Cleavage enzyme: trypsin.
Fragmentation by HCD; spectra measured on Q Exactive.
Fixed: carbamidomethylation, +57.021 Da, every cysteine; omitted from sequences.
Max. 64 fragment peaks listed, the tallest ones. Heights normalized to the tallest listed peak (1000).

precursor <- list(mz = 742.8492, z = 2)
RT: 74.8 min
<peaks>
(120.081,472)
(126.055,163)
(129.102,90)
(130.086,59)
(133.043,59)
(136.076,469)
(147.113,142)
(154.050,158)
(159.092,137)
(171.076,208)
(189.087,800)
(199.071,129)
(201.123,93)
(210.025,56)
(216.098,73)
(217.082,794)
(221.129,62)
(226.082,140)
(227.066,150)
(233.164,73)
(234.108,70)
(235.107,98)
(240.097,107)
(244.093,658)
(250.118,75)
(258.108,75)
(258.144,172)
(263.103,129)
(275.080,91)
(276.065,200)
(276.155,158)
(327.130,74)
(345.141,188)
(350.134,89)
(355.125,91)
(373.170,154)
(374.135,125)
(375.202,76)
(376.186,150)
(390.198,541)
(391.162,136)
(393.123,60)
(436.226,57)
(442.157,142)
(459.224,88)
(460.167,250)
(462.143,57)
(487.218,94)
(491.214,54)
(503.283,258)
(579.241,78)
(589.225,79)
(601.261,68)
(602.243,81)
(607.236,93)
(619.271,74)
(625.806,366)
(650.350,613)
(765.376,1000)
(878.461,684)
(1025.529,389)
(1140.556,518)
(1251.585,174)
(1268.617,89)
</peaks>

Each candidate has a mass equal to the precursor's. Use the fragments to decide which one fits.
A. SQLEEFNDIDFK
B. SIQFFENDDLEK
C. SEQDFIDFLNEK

C, i.e. SEQDFIDFLNEK. Series b and y, matched ions: 3 for A, 3 for B and 14 for C.

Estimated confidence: very high, 99%
Fragment matches: 147.113 (y1+), 276.155 (y2+), 390.198 (y3+), 503.283 (y4+), 650.350 (y5+), 765.376 (y6+), 878.461 (y7+), 1025.529 (y8+), 1140.556 (y9+), 1268.617 (y10+), 217.082 (b2+), 345.141 (b3+), 460.167 (b4+), 607.236 (b5+), 129.102 (y1-H2O+), 130.086 (y1-NH3+), 258.144 (y2-H2O+), 373.170 (y3-NH3+), 1251.585 (y10-NH3+), 625.806 (y10-H2O++), 199.071 (b2-H2O+), 327.130 (b3-H2O+), 442.157 (b4-H2O+), 589.225 (b5-H2O+), 189.087 (a2+), 579.241 (a5+), 216.098 (internal-QD-CO), 235.107 (internal-DF-CO), 240.097 (internal-EQ-H2O), 244.093 (internal-QD), 258.108 (internal-EQ), 263.103 (internal-DF), 375.202 (internal-FLN), 376.186 (internal-DFI), 391.162 (internal-QDF), 491.214 (internal-DFID), 120.081 (imm(F))